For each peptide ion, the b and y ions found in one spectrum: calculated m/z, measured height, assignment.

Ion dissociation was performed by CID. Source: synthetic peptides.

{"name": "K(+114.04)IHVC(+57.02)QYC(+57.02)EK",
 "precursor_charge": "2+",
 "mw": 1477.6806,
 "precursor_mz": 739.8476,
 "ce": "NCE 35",
 "peakList": [
  {"productMz": 276.155, "ab": 6, "ann": "y2"},
  {"productMz": 356.229, "ab": 12, "ann": "b2"},
  {"productMz": 436.186, "ab": 11, "ann": "y3"},
  {"productMz": 440.727, "ab": 5, "ann": "b6++"},
  {"productMz": 493.288, "ab": 36, "ann": "b3"},
  {"productMz": 562.237, "ab": 52, "ann": "y8++"},
  {"productMz": 592.357, "ab": 36, "ann": "b4"},
  {"productMz": 599.249, "ab": 16, "ann": "y4"},
  {"productMz": 602.273, "ab": 4, "ann": "b8++"},
  {"productMz": 618.779, "ab": 17, "ann": "y9++"},
  {"productMz": 666.795, "ab": 17, "ann": "b9++"},
  {"productMz": 727.308, "ab": 7, "ann": "y5"},
  {"productMz": 752.387, "ab": 3, "ann": "b5"},
  {"productMz": 880.446, "ab": 10, "ann": "b6"},
  {"productMz": 887.339, "ab": 80, "ann": "y6"},
  {"productMz": 986.407, "ab": 59, "ann": "y7"},
  {"productMz": 1043.509, "ab": 16, "ann": "b7"},
  {"productMz": 1123.466, "ab": 100, "ann": "y8"},
  {"productMz": 1203.540, "ab": 14, "ann": "b8"},
  {"productMz": 1236.550, "ab": 3, "ann": "y9"},
  {"productMz": 1332.582, "ab": 20, "ann": "b9"}
]}

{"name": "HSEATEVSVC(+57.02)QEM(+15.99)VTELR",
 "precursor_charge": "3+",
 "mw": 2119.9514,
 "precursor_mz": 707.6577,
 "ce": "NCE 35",
 "peakList": [
  {"productMz": 288.203, "ab": 48, "ann": "y2"},
  {"productMz": 328.138, "ab": 2, "ann": "b6++"},
  {"productMz": 377.672, "ab": 5, "ann": "b7++"},
  {"productMz": 382.702, "ab": 3, "ann": "y6++"},
  {"productMz": 417.246, "ab": 58, "ann": "y3"},
  {"productMz": 421.188, "ab": 6, "ann": "b8++"},
  {"productMz": 425.178, "ab": 3, "ann": "b4"},
  {"productMz": 447.223, "ab": 11, "ann": "y7++"},
  {"productMz": 470.722, "ab": 8, "ann": "b9++"},
  {"productMz": 511.253, "ab": 11, "ann": "y8++"},
  {"productMz": 518.293, "ab": 58, "ann": "y4"},
  {"productMz": 526.226, "ab": 5, "ann": "b5"},
  {"productMz": 550.737, "ab": 8, "ann": "b10++"},
  {"productMz": 591.268, "ab": 64, "ann": "y9++"},
  {"productMz": 614.767, "ab": 17, "ann": "b11++"},
  {"productMz": 617.362, "ab": 21, "ann": "y5"},
  {"productMz": 640.802, "ab": 29, "ann": "y10++"},
  {"productMz": 655.268, "ab": 22, "ann": "b6"},
  {"productMz": 679.288, "ab": 37, "ann": "b12++"},
  {"productMz": 684.318, "ab": 35, "ann": "y11++"},
  {"productMz": 733.853, "ab": 9, "ann": "y12++"},
  {"productMz": 752.806, "ab": 23, "ann": "b13++"},
  {"productMz": 754.337, "ab": 41, "ann": "b7"},
  {"productMz": 764.397, "ab": 27, "ann": "y6"},
  {"productMz": 798.374, "ab": 5, "ann": "y13++"},
  {"productMz": 802.340, "ab": 58, "ann": "b14++"},
  {"productMz": 841.369, "ab": 25, "ann": "b8"},
  {"productMz": 848.898, "ab": 3, "ann": "y14++"},
  {"productMz": 852.864, "ab": 59, "ann": "b15++"},
  {"productMz": 884.416, "ab": 2, "ann": "y15++"},
  {"productMz": 893.440, "ab": 29, "ann": "y7"},
  {"productMz": 917.385, "ab": 100, "ann": "b16++"},
  {"productMz": 940.437, "ab": 50, "ann": "b9"},
  {"productMz": 973.927, "ab": 94, "ann": "b17++"},
  {"productMz": 1021.498, "ab": 27, "ann": "y8"},
  {"productMz": 1100.468, "ab": 9, "ann": "b10"},
  {"productMz": 1181.529, "ab": 43, "ann": "y9"},
  {"productMz": 1228.526, "ab": 7, "ann": "b11"},
  {"productMz": 1280.597, "ab": 3, "ann": "y10"},
  {"productMz": 1357.569, "ab": 2, "ann": "b12"},
  {"productMz": 1367.629, "ab": 2, "ann": "y11"}
]}

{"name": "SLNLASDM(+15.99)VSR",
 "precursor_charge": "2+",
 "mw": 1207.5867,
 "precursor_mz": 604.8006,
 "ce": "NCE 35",
 "peakList": [
  {"productMz": 175.119, "ab": 2, "ann": "y1"},
  {"productMz": 201.123, "ab": 3, "ann": "b2"},
  {"productMz": 262.151, "ab": 12, "ann": "y2"},
  {"productMz": 315.166, "ab": 19, "ann": "b3"},
  {"productMz": 361.219, "ab": 5, "ann": "y3"},
  {"productMz": 428.250, "ab": 28, "ann": "b4"},
  {"productMz": 447.721, "ab": 1, "ann": "y8++"},
  {"productMz": 499.287, "ab": 35, "ann": "b5"},
  {"productMz": 504.743, "ab": 36, "ann": "y9++"},
  {"productMz": 508.255, "ab": 10, "ann": "y4"},
  {"productMz": 561.285, "ab": 2, "ann": "y10++"},
  {"productMz": 586.320, "ab": 12, "ann": "b6"},
  {"productMz": 623.282, "ab": 30, "ann": "y5"},
  {"productMz": 701.346, "ab": 4, "ann": "b7"},
  {"productMz": 710.314, "ab": 98, "ann": "y6"},
  {"productMz": 781.351, "ab": 100, "ann": "y7"},
  {"productMz": 848.382, "ab": 3, "ann": "b8"},
  {"productMz": 894.435, "ab": 22, "ann": "y8"},
  {"productMz": 947.450, "ab": 13, "ann": "b9"},
  {"productMz": 1008.478, "ab": 20, "ann": "y9"},
  {"productMz": 1034.482, "ab": 9, "ann": "b10"}
]}

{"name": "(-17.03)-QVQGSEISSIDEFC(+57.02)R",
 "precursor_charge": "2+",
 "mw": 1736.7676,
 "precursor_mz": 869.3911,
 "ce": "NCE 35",
 "peakList": [
  {"productMz": 335.150, "ab": 10, "ann": "y2"},
  {"productMz": 339.166, "ab": 13, "ann": "b3"},
  {"productMz": 396.188, "ab": 16, "ann": "b4"},
  {"productMz": 463.705, "ab": 5, "ann": "y7++"},
  {"productMz": 482.218, "ab": 28, "ann": "y3"},
  {"productMz": 483.220, "ab": 14, "ann": "b5"},
  {"productMz": 507.221, "ab": 3, "ann": "y8++"},
  {"productMz": 611.261, "ab": 22, "ann": "y4"},
  {"productMz": 612.262, "ab": 38, "ann": "b6"},
  {"productMz": 628.285, "ab": 7, "ann": "y10++"},
  {"productMz": 671.801, "ab": 4, "ann": "y11++"},
  {"productMz": 700.312, "ab": 16, "ann": "y12++"},
  {"productMz": 725.346, "ab": 61, "ann": "b7"},
  {"productMz": 726.288, "ab": 100, "ann": "y5"},
  {"productMz": 764.341, "ab": 46, "ann": "y13++"},
  {"productMz": 812.378, "ab": 45, "ann": "b8"},
  {"productMz": 813.875, "ab": 23, "ann": "y14++"},
  {"productMz": 839.372, "ab": 51, "ann": "y6"},
  {"productMz": 899.411, "ab": 3, "ann": "b9"},
  {"productMz": 926.404, "ab": 43, "ann": "y7"},
  {"productMz": 1012.495, "ab": 18, "ann": "b10"},
  {"productMz": 1013.436, "ab": 94, "ann": "y8"},
  {"productMz": 1126.520, "ab": 19, "ann": "y9"},
  {"productMz": 1127.521, "ab": 11, "ann": "b11"},
  {"productMz": 1255.562, "ab": 10, "ann": "y10"},
  {"productMz": 1256.564, "ab": 13, "ann": "b12"},
  {"productMz": 1342.594, "ab": 4, "ann": "y11"},
  {"productMz": 1399.616, "ab": 6, "ann": "y12"},
  {"productMz": 1403.633, "ab": 11, "ann": "b13"},
  {"productMz": 1563.663, "ab": 12, "ann": "b14"}
]}

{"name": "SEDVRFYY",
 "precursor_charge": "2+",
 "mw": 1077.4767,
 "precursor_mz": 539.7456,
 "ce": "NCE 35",
 "peakList": [
  {"productMz": 182.081, "ab": 37, "ann": "y1"},
  {"productMz": 217.082, "ab": 24, "ann": "b2"},
  {"productMz": 332.109, "ab": 16, "ann": "b3"},
  {"productMz": 345.145, "ab": 14, "ann": "y2"},
  {"productMz": 431.177, "ab": 10, "ann": "b4"},
  {"productMz": 431.708, "ab": 2, "ann": "y6++"},
  {"productMz": 449.209, "ab": 29, "ann": "b7++"},
  {"productMz": 492.213, "ab": 9, "ann": "y3"},
  {"productMz": 496.230, "ab": 3, "ann": "y7++"},
  {"productMz": 587.278, "ab": 19, "ann": "b5"},
  {"productMz": 648.314, "ab": 27, "ann": "y4"},
  {"productMz": 734.347, "ab": 20, "ann": "b6"},
  {"productMz": 747.382, "ab": 13, "ann": "y5"},
  {"productMz": 862.409, "ab": 82, "ann": "y6"},
  {"productMz": 897.410, "ab": 100, "ann": "b7"}
]}

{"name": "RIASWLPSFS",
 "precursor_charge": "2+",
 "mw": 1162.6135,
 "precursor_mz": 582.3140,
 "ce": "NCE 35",
 "peakList": [
  {"productMz": 253.118, "ab": 4, "ann": "y2"},
  {"productMz": 341.230, "ab": 1, "ann": "b3"},
  {"productMz": 428.262, "ab": 5, "ann": "b4"},
  {"productMz": 437.203, "ab": 90, "ann": "y4"},
  {"productMz": 529.793, "ab": 25, "ann": "b9++"},
  {"productMz": 550.287, "ab": 15, "ann": "y5"},
  {"productMz": 614.341, "ab": 12, "ann": "b5"},
  {"productMz": 727.425, "ab": 100, "ann": "b6"},
  {"productMz": 823.398, "ab": 1, "ann": "y7"},
  {"productMz": 911.510, "ab": 7, "ann": "b8"},
  {"productMz": 1058.578, "ab": 1, "ann": "b9"}
]}

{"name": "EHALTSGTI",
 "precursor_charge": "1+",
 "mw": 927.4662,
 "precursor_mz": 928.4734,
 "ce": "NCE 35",
 "peakList": [
  {"productMz": 267.109, "ab": 5, "ann": "b2"},
  {"productMz": 338.146, "ab": 19, "ann": "b3"},
  {"productMz": 377.203, "ab": 1, "ann": "y4"},
  {"productMz": 451.230, "ab": 21, "ann": "b4"},
  {"productMz": 478.251, "ab": 7, "ann": "y5"},
  {"productMz": 552.278, "ab": 27, "ann": "b5"},
  {"productMz": 591.335, "ab": 14, "ann": "y6"},
  {"productMz": 639.310, "ab": 22, "ann": "b6"},
  {"productMz": 662.372, "ab": 17, "ann": "y7"},
  {"productMz": 696.331, "ab": 24, "ann": "b7"},
  {"productMz": 797.379, "ab": 100, "ann": "b8"},
  {"productMz": 799.431, "ab": 8, "ann": "y8"}
]}

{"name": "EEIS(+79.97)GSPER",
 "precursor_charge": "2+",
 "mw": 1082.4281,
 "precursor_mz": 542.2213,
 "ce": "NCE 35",
 "peakList": [
  {"productMz": 175.119, "ab": 6, "ann": "y1"},
  {"productMz": 259.092, "ab": 15, "ann": "b2"},
  {"productMz": 304.162, "ab": 2, "ann": "y2"},
  {"productMz": 356.637, "ab": 6, "ann": "y6++"},
  {"productMz": 372.177, "ab": 9, "ann": "b3"},
  {"productMz": 401.214, "ab": 35, "ann": "y3"},
  {"productMz": 413.179, "ab": 54, "ann": "y7++"},
  {"productMz": 477.700, "ab": 3, "ann": "y8++"},
  {"productMz": 488.246, "ab": 3, "ann": "y4"},
  {"productMz": 683.228, "ab": 1, "ann": "b6"},
  {"productMz": 712.266, "ab": 100, "ann": "y6"},
  {"productMz": 825.350, "ab": 19, "ann": "y7"},
  {"productMz": 909.324, "ab": 1, "ann": "b8"}
]}

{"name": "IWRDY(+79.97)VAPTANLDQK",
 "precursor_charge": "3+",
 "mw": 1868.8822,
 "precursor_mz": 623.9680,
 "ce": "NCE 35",
 "peakList": [
  {"productMz": 275.171, "ab": 7, "ann": "y2"},
  {"productMz": 344.685, "ab": 1, "ann": "y6++"},
  {"productMz": 390.198, "ab": 5, "ann": "y3"},
  {"productMz": 395.209, "ab": 1, "ann": "y7++"},
  {"productMz": 407.668, "ab": 2, "ann": "b5++"},
  {"productMz": 443.735, "ab": 100, "ann": "y8++"},
  {"productMz": 456.272, "ab": 2, "ann": "b3"},
  {"productMz": 457.202, "ab": 10, "ann": "b6++"},
  {"productMz": 479.254, "ab": 25, "ann": "y9++"},
  {"productMz": 492.721, "ab": 21, "ann": "b7++"},
  {"productMz": 503.282, "ab": 5, "ann": "y4"},
  {"productMz": 528.788, "ab": 3, "ann": "y10++"},
  {"productMz": 541.247, "ab": 10, "ann": "b8++"},
  {"productMz": 571.299, "ab": 7, "ann": "b4"},
  {"productMz": 591.771, "ab": 12, "ann": "b9++"},
  {"productMz": 617.325, "ab": 14, "ann": "y5"},
  {"productMz": 650.303, "ab": 1, "ann": "y11++"},
  {"productMz": 684.311, "ab": 5, "ann": "b11++"},
  {"productMz": 688.362, "ab": 7, "ann": "y6"},
  {"productMz": 740.853, "ab": 6, "ann": "b12++"},
  {"productMz": 785.867, "ab": 2, "ann": "y13++"},
  {"productMz": 789.410, "ab": 22, "ann": "y7"},
  {"productMz": 798.366, "ab": 11, "ann": "b13++"},
  {"productMz": 814.328, "ab": 4, "ann": "b5"},
  {"productMz": 862.396, "ab": 9, "ann": "b14++"},
  {"productMz": 886.463, "ab": 45, "ann": "y8"},
  {"productMz": 913.397, "ab": 16, "ann": "b6"},
  {"productMz": 957.500, "ab": 5, "ann": "y9"},
  {"productMz": 984.434, "ab": 66, "ann": "b7"}
]}

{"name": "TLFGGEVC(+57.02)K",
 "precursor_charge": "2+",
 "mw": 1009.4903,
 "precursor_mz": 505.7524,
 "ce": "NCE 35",
 "peakList": [
  {"productMz": 215.139, "ab": 30, "ann": "b2"},
  {"productMz": 307.143, "ab": 2, "ann": "y2"},
  {"productMz": 362.207, "ab": 7, "ann": "b3"},
  {"productMz": 398.687, "ab": 26, "ann": "y7++"},
  {"productMz": 406.212, "ab": 3, "ann": "y3"},
  {"productMz": 419.229, "ab": 4, "ann": "b4"},
  {"productMz": 455.229, "ab": 3, "ann": "y8++"},
  {"productMz": 476.250, "ab": 1, "ann": "b5"},
  {"productMz": 535.254, "ab": 1, "ann": "y4"},
  {"productMz": 592.276, "ab": 6, "ann": "y5"},
  {"productMz": 649.297, "ab": 25, "ann": "y6"},
  {"productMz": 796.366, "ab": 100, "ann": "y7"},
  {"productMz": 864.392, "ab": 3, "ann": "b8"}
]}

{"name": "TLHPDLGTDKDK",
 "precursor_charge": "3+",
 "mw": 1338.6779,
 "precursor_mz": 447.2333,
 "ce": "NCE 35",
 "peakList": [
  {"productMz": 147.113, "ab": 4, "ann": "y1"},
  {"productMz": 195.621, "ab": 2, "ann": "y3++"},
  {"productMz": 215.139, "ab": 11, "ann": "b2"},
  {"productMz": 225.129, "ab": 3, "ann": "b4++"},
  {"productMz": 262.140, "ab": 5, "ann": "y2"},
  {"productMz": 282.642, "ab": 3, "ann": "b5++"},
  {"productMz": 303.658, "ab": 5, "ann": "y5++"},
  {"productMz": 332.169, "ab": 5, "ann": "y6++"},
  {"productMz": 339.184, "ab": 4, "ann": "b6++"},
  {"productMz": 352.198, "ab": 12, "ann": "b3"},
  {"productMz": 367.695, "ab": 5, "ann": "b7++"},
  {"productMz": 388.711, "ab": 44, "ann": "y7++"},
  {"productMz": 390.235, "ab": 17, "ann": "y3"},
  {"productMz": 418.219, "ab": 18, "ann": "b8++"},
  {"productMz": 475.733, "ab": 3, "ann": "b9++"},
  {"productMz": 494.751, "ab": 51, "ann": "y9++"},
  {"productMz": 505.262, "ab": 9, "ann": "y4"},
  {"productMz": 539.780, "ab": 19, "ann": "b10++"},
  {"productMz": 563.280, "ab": 100, "ann": "y10++"},
  {"productMz": 564.278, "ab": 25, "ann": "b5"},
  {"productMz": 597.293, "ab": 19, "ann": "b11++"},
  {"productMz": 606.309, "ab": 10, "ann": "y5"},
  {"productMz": 619.822, "ab": 14, "ann": "y11++"},
  {"productMz": 663.331, "ab": 2, "ann": "y6"},
  {"productMz": 677.362, "ab": 2, "ann": "b6"},
  {"productMz": 734.383, "ab": 2, "ann": "b7"},
  {"productMz": 891.442, "ab": 2, "ann": "y8"},
  {"productMz": 988.495, "ab": 1, "ann": "y9"}
]}

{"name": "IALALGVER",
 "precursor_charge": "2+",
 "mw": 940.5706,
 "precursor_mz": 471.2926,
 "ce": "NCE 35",
 "peakList": [
  {"productMz": 175.119, "ab": 7, "ann": "y1"},
  {"productMz": 185.128, "ab": 29, "ann": "b2"},
  {"productMz": 287.171, "ab": 1, "ann": "y5++"},
  {"productMz": 298.213, "ab": 22, "ann": "b3"},
  {"productMz": 304.162, "ab": 8, "ann": "y2"},
  {"productMz": 322.690, "ab": 1, "ann": "y6++"},
  {"productMz": 369.250, "ab": 50, "ann": "b4"},
  {"productMz": 379.232, "ab": 26, "ann": "y7++"},
  {"productMz": 403.230, "ab": 12, "ann": "y3"},
  {"productMz": 414.751, "ab": 26, "ann": "y8++"},
  {"productMz": 460.251, "ab": 100, "ann": "y4"},
  {"productMz": 482.334, "ab": 29, "ann": "b5"},
  {"productMz": 539.355, "ab": 7, "ann": "b6"},
  {"productMz": 573.336, "ab": 48, "ann": "y5"},
  {"productMz": 638.424, "ab": 6, "ann": "b7"},
  {"productMz": 644.373, "ab": 39, "ann": "y6"},
  {"productMz": 757.457, "ab": 71, "ann": "y7"},
  {"productMz": 767.466, "ab": 3, "ann": "b8"},
  {"productMz": 828.494, "ab": 9, "ann": "y8"}
]}

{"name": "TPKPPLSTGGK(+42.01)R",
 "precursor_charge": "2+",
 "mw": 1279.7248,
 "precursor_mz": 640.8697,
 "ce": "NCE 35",
 "peakList": [
  {"productMz": 199.108, "ab": 1, "ann": "b2"},
  {"productMz": 327.203, "ab": 10, "ann": "b3"},
  {"productMz": 424.255, "ab": 1, "ann": "b4"},
  {"productMz": 429.246, "ab": 2, "ann": "y8++"},
  {"productMz": 459.267, "ab": 2, "ann": "y4"},
  {"productMz": 468.761, "ab": 2, "ann": "b10++"},
  {"productMz": 477.772, "ab": 52, "ann": "y9++"},
  {"productMz": 541.819, "ab": 100, "ann": "y10++"},
  {"productMz": 560.315, "ab": 4, "ann": "y5"},
  {"productMz": 590.346, "ab": 4, "ann": "y11++"},
  {"productMz": 634.392, "ab": 1, "ann": "b6"},
  {"productMz": 647.347, "ab": 2, "ann": "y6"},
  {"productMz": 721.424, "ab": 1, "ann": "b7"},
  {"productMz": 760.431, "ab": 2, "ann": "y7"},
  {"productMz": 857.484, "ab": 13, "ann": "y8"},
  {"productMz": 936.515, "ab": 1, "ann": "b10"},
  {"productMz": 954.537, "ab": 70, "ann": "y9"},
  {"productMz": 1082.632, "ab": 3, "ann": "y10"}
]}